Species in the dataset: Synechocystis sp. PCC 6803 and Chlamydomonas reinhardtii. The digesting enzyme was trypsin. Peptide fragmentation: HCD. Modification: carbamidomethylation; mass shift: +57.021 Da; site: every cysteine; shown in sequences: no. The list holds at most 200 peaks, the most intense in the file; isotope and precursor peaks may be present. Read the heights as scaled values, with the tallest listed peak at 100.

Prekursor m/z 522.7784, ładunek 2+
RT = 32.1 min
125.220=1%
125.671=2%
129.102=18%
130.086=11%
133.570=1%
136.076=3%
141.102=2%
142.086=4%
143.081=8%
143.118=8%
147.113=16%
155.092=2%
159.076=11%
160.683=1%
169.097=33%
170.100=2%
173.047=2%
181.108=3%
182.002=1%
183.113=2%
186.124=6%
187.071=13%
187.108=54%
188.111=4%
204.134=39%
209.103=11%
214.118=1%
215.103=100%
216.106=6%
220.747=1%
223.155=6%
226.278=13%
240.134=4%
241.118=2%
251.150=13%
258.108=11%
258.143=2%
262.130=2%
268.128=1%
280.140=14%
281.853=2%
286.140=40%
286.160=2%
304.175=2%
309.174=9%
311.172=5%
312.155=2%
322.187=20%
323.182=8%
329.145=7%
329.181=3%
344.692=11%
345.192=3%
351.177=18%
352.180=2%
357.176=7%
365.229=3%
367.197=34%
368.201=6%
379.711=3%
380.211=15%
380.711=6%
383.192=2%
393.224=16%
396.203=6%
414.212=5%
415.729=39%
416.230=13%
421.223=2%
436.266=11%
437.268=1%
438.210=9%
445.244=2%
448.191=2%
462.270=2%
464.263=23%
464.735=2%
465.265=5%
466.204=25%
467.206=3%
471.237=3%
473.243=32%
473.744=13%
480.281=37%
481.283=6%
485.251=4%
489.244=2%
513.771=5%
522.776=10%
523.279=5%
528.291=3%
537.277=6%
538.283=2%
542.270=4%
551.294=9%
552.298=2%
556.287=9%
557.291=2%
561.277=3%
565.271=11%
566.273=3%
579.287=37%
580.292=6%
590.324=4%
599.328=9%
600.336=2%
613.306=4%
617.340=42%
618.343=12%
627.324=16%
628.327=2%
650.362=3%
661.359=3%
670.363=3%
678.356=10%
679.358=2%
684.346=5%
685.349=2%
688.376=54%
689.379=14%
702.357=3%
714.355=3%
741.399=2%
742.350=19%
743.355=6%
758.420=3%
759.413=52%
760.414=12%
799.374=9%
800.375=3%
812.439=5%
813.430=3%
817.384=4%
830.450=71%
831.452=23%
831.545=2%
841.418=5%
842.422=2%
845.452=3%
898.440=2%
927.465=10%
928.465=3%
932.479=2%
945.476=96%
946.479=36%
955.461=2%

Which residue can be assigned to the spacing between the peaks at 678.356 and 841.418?
Difference 163.062, in line with tyrosine (Y) (residue mass 163.063).

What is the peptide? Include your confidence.
1. VDAAAHLYGK | 99%

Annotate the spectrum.
147.113 -> y1, 204.134 -> y2, 367.197 -> y3, 480.281 -> y4, 617.340 -> y5, 309.174 -> y5^2, 688.376 -> y6, 344.692 -> y6^2, 759.413 -> y7, 380.211 -> y7^2, 830.450 -> y8, 415.729 -> y8^2, 945.476 -> y9, 473.243 -> y9^2, 215.103 -> b2, 286.140 -> b3, 357.176 -> b4, 565.271 -> b6, 678.356 -> b7, 841.418 -> b8, 898.440 -> b9, 129.102 -> y1-H2O, 130.086 -> y1-NH3, 186.124 -> y2-H2O, 462.270 -> y4-H2O, 813.430 -> y8-NH3, 927.465 -> y9-H2O, 268.128 -> b3-H2O, 187.108 -> a2, 258.143 -> a3, 329.181 -> a4, 537.277 -> a6, 650.362 -> a7, 513.771 -> p-H2O^2, 522.776 -> p^2, 143.081 -> int. AA, 159.076 -> int. DA-CO, 181.108 -> int. AH-CO, 187.071 -> int. DA, 209.103 -> int. AH, 214.118 -> int. AAA, 223.155 -> int. HL-CO, 251.150 -> int. HL, 258.108 -> int. DAA, 280.140 -> int. AAH, 322.187 -> int. AHL, 329.145 -> int. DAAA, 351.177 -> int. AAAH, 393.224 -> int. AAHL, 414.212 -> int. HLY, 471.237 -> int. HLYG, 485.251 -> int. AHLY, 136.076 -> imm. Y, 188.111 -> a2 iso1, 216.106 -> b2 iso1, 345.192 -> y6^2 iso1, 352.180 -> int. AAAH iso1, 368.201 -> y3 iso1, 380.711 -> y7^2 iso1, 416.230 -> y8^2 iso1, 473.744 -> y9^2 iso1, 481.283 -> y4 iso1, 523.279 -> p^2 iso1, 538.283 -> a6 iso1, 566.273 -> b6 iso1, 618.343 -> y5 iso1, 679.358 -> b7 iso1, 689.379 -> y6 iso1, 760.414 -> y7 iso1, 831.452 -> y8 iso1, 842.422 -> b8 iso1, 928.465 -> y9-H2O iso1, 946.479 -> y9 iso1

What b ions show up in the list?
b2, b3, b4, b6, b7, b8 and b9.

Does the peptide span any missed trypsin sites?
No.

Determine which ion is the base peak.
What appears at m/z 215.103 is b2, namely the first 2 residues (VD), charge 1+.